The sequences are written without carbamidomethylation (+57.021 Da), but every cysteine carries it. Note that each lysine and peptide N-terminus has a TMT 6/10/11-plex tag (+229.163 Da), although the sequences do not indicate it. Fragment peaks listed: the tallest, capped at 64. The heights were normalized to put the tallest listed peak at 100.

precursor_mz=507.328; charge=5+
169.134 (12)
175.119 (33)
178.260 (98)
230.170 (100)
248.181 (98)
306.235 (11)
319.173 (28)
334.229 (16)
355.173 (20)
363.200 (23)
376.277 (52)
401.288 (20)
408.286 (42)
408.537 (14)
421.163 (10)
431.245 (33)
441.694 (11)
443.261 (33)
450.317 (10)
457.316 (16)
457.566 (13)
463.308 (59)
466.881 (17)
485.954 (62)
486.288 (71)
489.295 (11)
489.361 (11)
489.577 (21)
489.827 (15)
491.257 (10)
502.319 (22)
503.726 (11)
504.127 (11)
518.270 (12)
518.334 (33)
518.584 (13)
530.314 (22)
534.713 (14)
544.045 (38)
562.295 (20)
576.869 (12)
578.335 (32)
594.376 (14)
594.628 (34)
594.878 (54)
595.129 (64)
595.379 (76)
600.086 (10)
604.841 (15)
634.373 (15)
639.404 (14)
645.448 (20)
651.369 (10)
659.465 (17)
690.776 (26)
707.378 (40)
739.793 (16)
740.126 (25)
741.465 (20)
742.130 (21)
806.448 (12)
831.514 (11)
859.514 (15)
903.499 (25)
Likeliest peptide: KKGAVTKPVEDSK
Assignment confidence: 99%
PTMs: only the fixed ones
Monoisotopic mass: 2531.6025 Da
Species: Cricetulus griseus
Stretches of unproven order: K1-K2, G3-K7
Fragment assignments: 230.170 = whole tag, 376.277 = y(1), 463.308 = y(2), 503.726 = precursor-H2O^5, 530.314 = y(11)+++, 544.045 = b(7)+++, 578.335 = y(3), 690.776 = b(11)+++, 707.378 = y(4), 806.448 = y(5), 903.499 = y(6)

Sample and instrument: This sample is of Cricetulus griseus origin. Sample details: tmt channels: CHO-K1-IgG cells, CHL-YN-IgG cells, lung tissue (triplicates); fraction: 23. Proteolysis: trypsin. The peptide ions were fragmented by HCD; the mass spectrometer was Orbitrap Fusion Lumos.